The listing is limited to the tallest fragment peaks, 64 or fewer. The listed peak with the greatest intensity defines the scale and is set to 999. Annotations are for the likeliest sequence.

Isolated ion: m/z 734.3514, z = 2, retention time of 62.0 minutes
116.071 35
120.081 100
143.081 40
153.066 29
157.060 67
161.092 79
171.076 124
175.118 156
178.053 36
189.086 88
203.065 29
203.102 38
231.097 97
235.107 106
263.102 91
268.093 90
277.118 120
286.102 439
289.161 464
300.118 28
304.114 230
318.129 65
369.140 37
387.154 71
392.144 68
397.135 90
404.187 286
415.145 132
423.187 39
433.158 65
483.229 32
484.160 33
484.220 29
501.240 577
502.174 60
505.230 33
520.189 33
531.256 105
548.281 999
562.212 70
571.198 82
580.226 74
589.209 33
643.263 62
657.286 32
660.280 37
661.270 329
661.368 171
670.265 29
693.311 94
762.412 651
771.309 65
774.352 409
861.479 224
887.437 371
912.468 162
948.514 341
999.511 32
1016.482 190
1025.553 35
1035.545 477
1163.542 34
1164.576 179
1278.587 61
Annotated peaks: Imm-F (120.081) | int. ST-CO (161.092) | int. ST-H2O (171.076) | y1 (175.118) | int. ST (189.086) | b2 (203.065) | int. TE-CO (203.102) | int. TE (231.097) | int. FE (277.118) | b3-H2O (286.102) | int. STE-H2O (300.118) | b3 (304.114) | int. STE (318.129) | b4-H2O (415.145) | b4 (433.158) | b5-H2O (502.174) | b5 (520.189) | y4-NH3 (531.256) | y4 (548.281) | b6-H2O (589.209) | y5 (661.368) | y6 (762.412) | y7 (861.479) | y8 (948.514) | y9 (1035.545) | y10 (1164.576)
Suggested sequence: N(deam)STESSVTIPFER - 99%
Mods: deamidation on N1 | Molecular formula: C62H98N16O25 | Calculated monoisotopic mass: 1466.6889 Da | Error: -0.4 ppm | Intensity explained: 53% | Backbone bonds with an ion: 9 of 12

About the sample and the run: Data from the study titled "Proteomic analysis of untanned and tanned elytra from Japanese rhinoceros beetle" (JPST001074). The sample: material: elytra; time: tanned elytra stage; method: TripleTOF 5600. Proteolysis was carried out with trypsin.